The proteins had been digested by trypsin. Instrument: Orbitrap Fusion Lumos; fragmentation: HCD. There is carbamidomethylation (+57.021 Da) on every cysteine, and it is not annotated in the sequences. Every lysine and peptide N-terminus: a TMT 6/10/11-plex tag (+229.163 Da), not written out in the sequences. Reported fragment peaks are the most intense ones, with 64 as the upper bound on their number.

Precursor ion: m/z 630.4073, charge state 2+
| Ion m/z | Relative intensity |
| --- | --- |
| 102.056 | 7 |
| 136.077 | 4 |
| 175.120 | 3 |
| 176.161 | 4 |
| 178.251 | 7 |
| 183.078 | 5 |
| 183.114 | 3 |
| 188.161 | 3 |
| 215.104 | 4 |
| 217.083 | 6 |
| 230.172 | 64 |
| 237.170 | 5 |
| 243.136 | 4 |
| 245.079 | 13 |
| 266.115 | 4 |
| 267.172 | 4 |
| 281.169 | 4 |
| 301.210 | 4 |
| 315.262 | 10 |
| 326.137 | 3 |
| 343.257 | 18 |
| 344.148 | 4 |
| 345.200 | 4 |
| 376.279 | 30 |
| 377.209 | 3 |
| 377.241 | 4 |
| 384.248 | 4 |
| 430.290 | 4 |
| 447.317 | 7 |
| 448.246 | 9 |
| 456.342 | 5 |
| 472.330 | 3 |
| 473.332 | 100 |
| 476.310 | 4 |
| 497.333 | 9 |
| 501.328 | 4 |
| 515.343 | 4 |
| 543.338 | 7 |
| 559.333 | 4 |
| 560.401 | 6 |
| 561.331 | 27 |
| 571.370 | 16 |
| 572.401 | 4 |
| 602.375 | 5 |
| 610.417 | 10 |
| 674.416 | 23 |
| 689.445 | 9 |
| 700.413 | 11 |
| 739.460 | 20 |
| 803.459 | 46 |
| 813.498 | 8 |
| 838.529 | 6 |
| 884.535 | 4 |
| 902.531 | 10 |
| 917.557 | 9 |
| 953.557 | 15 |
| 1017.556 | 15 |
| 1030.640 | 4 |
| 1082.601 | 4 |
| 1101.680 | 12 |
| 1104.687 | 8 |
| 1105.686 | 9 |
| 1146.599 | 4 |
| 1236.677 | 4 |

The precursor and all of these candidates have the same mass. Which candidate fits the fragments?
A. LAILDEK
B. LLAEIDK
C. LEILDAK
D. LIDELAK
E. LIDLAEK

Option D. For the b and y ions, the match counts are 4 for A, 5 for B, 6 for C, 11 for D and 7 for E.

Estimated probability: 98%
Assigned peaks: 230.17 tag ion; 376.28 y1; 343.26 b1; 571.37 b3; 700.41 b4; 315.26 a1; 917.56 y6; 689.45 y4; 813.50 b5; 102.06 imm. E; 447.32 y2; 560.40 y3; 456.34 b2; 430.29 y2-NH3; 884.54 b6
Looks chimeric with: M[+15.9949]ALLEVDEATVPK/3 at m/z 630.70, with 448.25 b2; 473.33 y2; 561.33 b3; 572.40 y3; 674.42 b4; 803.46 b5; 902.53 b6; 1017.56 b7; 1146.60 b8